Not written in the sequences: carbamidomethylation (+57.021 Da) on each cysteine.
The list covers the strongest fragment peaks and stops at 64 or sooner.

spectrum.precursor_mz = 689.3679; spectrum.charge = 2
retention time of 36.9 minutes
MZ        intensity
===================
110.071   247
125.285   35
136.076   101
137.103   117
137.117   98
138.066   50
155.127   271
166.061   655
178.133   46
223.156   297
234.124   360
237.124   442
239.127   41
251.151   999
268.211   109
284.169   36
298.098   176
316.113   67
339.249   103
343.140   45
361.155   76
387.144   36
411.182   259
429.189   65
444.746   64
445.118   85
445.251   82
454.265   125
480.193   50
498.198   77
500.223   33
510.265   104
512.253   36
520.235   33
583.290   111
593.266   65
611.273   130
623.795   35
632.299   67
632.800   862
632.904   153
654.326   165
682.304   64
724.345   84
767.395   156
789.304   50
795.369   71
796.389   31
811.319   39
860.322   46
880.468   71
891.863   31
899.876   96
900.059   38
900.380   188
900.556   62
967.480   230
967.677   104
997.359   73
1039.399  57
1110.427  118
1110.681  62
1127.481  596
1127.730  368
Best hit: IHCSILAEDAIK[Label:13C(6)15N(2)]
Match probability: 0.99
Lower-ranked matches: none
Formula: C53[13C]6H100N14[15N]2O19S
Calculated mass: 1376.7213 Da
Error: -0.1 ppm
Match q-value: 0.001
Source protein: Iron-sulfur cluster assembly scaffold protein IscU (iscU, P0ACD6)
Residues: 104-115
Protein's organism: Escherichia coli
Residues the ladder does not order: I1-H2, S4-D9
Labelled peaks:
110.071,imm(H)
137.117,y1-H2O
155.127,y1
223.156,a2
251.151,b2
268.211,y2
316.113,internal AED
339.249,y3
343.140,internal CSI-H2O
361.155,internal CSI
411.182,b3

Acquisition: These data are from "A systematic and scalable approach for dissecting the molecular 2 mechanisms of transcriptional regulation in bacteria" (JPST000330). Species of origin: Escherichia coli. The digest was prepared with trypsin. Precursors were fragmented using HCD; instrument: LTQ Orbitrap Elite.